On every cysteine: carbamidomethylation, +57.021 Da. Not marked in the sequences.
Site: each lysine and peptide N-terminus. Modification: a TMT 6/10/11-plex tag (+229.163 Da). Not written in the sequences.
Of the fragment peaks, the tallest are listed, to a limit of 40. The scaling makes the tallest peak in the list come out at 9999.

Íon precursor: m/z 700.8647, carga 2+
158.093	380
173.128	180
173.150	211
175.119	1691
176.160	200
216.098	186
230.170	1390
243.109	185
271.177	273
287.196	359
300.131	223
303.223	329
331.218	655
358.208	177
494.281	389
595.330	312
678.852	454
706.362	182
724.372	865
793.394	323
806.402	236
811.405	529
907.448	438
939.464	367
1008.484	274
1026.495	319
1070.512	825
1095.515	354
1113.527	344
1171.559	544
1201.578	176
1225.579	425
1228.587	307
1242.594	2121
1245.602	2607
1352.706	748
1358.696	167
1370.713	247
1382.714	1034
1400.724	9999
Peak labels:
  175.119 y(1) +R
  806.402 y(7)
  907.448 y(8) +T
  1070.512 y(9) +Y
  331.218 b(1) +T
  494.281 b(2) +Y
  595.330 b(3) +T
  724.372 b(4) +E
  811.405 b(5) +S
  939.464 b(6) +Q
  1026.495 b(7) +S
  1113.527 b(8) +S
  158.093 y(1)-NH3
  271.177 y(2)-NH3
  358.208 y(3)-NH3
  706.362 b(4)-H2O
  793.394 b(5)-H2O
  1008.484 b(7)-H2O
  1095.515 b(8)-H2O
  303.223 a(1)
  1400.724 precursor
  230.170 whole tag
Candidate sequences:
1. TYTESQSSLR - 99%
PTMs: only the fixed ones
Calculated monoisotopic mass: 1399.7146 Da
Precursor error: +0.2 ppm
Share of listed intensity explained: 67%
Bond coverage: 9 of 9
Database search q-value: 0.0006
Protein: PDZ and LIM domain protein 2 (PDLIM2, Q96JY6)
Observed mass: 1399.715 Da
Residues the ladder does not order: none

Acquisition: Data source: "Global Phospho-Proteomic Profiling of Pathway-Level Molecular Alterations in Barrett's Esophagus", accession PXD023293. Sample origin: Homo sapiens. The sample: material: esophageal biopsy; multiplexed: Barrett's esophagus, paired adjacent normal and non-Barrett's control biopsies. Digestion of the proteins employed trypsin. Instrument used: Q Exactive HF-X. The peak lists were processed by MaxQuant, which moves fragments of known charge to their 1+ m/z.